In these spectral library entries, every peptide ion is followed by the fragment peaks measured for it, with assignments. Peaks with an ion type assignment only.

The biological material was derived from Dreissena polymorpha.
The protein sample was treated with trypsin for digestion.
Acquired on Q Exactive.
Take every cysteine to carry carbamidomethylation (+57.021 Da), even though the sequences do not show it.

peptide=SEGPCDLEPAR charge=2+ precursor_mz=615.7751
[343.209,100] (y(3))
[700.363,73] (y(6))
[860.393,66] (y(7))
[479.226,61] (y(8)++)
[585.335,59] (y(5))
[1014.468,53] (y(9))
[472.251,46] (y(4))
[127.087,45] (int(GP-CO))
[189.087,44] (a(2))
[175.119,34] (y(1))
[217.082,28] (b(2))
[957.442,24] (y(8))
[155.082,22] (int(GP))
[133.043,18] (imm(C(cam)))
[315.111,16] (int(GPC))
[86.097,16] (imm(L/I))
[373.117,15] (int(PCD))
[430.138,14] (int(GPCD))
[508.239,12] (y(9)++ isotope)
[507.739,11] (y(9)++)
[258.091,10] (int(PC))
[274.103,9] (b(3))
[326.183,8] (y(3)-NH3)
[430.702,6] (y(7)++)
[102.055,3] (imm(E))
Assignment confidence: 0.99

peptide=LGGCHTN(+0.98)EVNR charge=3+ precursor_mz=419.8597
[110.072,100] (imm(H))
[175.119,71] (y(1))
[733.349,52] (y(6))
[632.293,43] (y(5))
[426.703,39] (y(7)-H2O++)
[517.275,37] (y(4))
[563.737,32] (y(10)-H2O++)
[435.708,25] (y(7)++)
[572.741,23] (y(10)++)
[133.042,22] (imm(C(cam)))
[500.248,20] (y(4)-NH3)
[388.230,20] (y(3))
[112.087,12] (imm(R-NH3))
[870.405,11] (y(7))
[412.137,10] (int(GGCH))
Assignment confidence: 0.98